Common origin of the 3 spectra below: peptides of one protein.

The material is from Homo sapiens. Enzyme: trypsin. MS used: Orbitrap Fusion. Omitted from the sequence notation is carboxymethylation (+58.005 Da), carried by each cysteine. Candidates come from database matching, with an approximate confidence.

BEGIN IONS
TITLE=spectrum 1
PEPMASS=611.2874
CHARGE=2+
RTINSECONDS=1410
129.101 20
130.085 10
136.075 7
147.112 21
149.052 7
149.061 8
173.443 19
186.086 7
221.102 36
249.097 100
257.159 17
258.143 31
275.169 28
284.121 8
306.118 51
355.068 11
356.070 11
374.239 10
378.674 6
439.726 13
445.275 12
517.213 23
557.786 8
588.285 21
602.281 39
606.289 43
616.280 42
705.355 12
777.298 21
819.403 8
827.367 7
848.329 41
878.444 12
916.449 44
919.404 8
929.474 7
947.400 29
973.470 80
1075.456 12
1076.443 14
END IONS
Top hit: [-17.0265]-QHGPNVCAVQK
Certainty: 0.99
Alternatives: none close
Ions assigned:
129.101	y1-18
130.085	y1-17
147.112	y1
221.102	a2
249.097	b2
257.159	y2-18
258.143	y2-17
275.169	y2
306.118	b3
374.239	y3
445.275	y4
517.213	b5
588.285	a6
602.281	precursor-18^2
606.289	y5
616.280	b6
705.355	y6
777.298	b7
819.403	y7
848.329	b8
916.449	y8
919.404	a9
947.400	b9
973.470	y9
1075.456	b10

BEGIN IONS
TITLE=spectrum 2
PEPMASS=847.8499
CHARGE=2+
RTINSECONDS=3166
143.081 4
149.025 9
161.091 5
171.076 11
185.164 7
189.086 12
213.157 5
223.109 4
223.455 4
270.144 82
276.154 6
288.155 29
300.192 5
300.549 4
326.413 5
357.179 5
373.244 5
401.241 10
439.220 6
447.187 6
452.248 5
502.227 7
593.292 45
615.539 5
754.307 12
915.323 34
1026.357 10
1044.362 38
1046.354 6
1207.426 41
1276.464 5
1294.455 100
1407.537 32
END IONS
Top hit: STVISYECCPGYEK
Certainty: 0.99
Alternatives: none close
Ions assigned:
161.091	a2
171.076	b2-18
185.164	internal-VI-28
189.086	b2
213.157	internal-VI
270.144	b3-18
276.154	y2
288.155	b3
300.192	internal-VIS
373.244	a4
401.241	b4
439.220	y3
447.187	internal-PGYE
593.292	y5
754.307	y6
915.323	y7
1026.357	y8-18
1044.362	y8
1207.426	y9
1294.455	y10
1407.537	y11

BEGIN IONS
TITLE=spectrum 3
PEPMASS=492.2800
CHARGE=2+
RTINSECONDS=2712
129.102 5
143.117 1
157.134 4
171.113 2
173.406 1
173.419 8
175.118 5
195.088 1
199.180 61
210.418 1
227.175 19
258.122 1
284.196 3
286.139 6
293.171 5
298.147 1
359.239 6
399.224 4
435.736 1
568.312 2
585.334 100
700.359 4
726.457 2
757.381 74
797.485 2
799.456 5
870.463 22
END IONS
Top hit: ILGDPEALR
Certainty: 0.99
Alternatives: none close
Ions assigned:
143.117	internal-LG-28
171.113	internal-LG
175.118	y1
199.180	a2
227.175	b2
284.196	b3
286.139	internal-LGD
293.171	y5^2
359.239	y3
399.224	b4
435.736	y8^2
568.312	y5-17
585.334	y5
700.359	y6
757.381	y7
870.463	y8

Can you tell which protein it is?
Transforming growth factor-beta-induced protein ig-h3 (TGFBI, Q15582).

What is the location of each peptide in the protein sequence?
QHGPNVCAVQK (43-53), STVISYECCPGYEK (77-90), ILGDPEALR (296-304).

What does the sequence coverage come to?
The sequence coverage is 34 of 683 residues, equal to 5%.